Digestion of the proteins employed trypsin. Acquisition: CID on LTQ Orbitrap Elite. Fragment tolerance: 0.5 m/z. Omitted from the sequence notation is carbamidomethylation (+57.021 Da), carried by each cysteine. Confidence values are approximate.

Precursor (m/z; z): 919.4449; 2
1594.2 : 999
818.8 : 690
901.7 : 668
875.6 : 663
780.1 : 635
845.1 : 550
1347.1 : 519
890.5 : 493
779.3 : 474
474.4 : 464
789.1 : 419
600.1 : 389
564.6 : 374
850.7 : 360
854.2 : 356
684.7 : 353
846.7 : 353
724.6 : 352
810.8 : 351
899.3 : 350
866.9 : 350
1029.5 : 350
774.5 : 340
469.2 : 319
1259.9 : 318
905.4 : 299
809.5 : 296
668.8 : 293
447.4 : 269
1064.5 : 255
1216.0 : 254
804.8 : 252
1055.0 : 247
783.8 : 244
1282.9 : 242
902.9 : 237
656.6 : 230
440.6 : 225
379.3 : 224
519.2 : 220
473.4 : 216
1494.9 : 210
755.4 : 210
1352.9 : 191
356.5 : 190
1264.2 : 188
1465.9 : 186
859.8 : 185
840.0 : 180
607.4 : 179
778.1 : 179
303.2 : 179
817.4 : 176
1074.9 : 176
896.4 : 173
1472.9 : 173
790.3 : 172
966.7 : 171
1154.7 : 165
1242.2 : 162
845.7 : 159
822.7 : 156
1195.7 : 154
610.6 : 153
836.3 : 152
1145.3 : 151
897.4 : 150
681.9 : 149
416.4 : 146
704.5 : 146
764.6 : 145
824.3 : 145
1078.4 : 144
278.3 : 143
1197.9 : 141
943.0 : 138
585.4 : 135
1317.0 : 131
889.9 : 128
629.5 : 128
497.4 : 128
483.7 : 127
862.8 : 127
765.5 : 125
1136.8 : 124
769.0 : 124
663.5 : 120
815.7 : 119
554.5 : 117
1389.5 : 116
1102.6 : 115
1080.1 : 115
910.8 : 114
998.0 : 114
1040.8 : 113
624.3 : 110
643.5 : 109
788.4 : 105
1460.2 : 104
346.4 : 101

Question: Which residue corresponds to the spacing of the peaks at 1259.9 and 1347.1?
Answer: The two peaks differ by 87.2; this matches serine (S), residue mass 87.0.

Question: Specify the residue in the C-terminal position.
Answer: Leucine or isoleucine [L/I].

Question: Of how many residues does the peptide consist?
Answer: 18 amino acid residues.

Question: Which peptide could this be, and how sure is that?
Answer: GGYTISDDSSGNKPDVIL, almost certain

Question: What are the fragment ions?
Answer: 684.7: y6 | 1029.5: y10 | 1259.9: y12 | 1347.1: y13 | 862.8: y16 2+ | 278.3: b3 | 379.3: b4 | 809.5: b8 | 896.4: b9 | 1040.8: b11 | 1154.7: b12 | 1282.9: b13 | 1494.9: b15 | 1594.2: b16 | 474.4: b5-H2O | 910.8: parent-H2O 2+

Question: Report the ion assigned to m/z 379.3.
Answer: Identity of m/z 379.3: b4 - the first 4 residues (GGYT), charge 1+.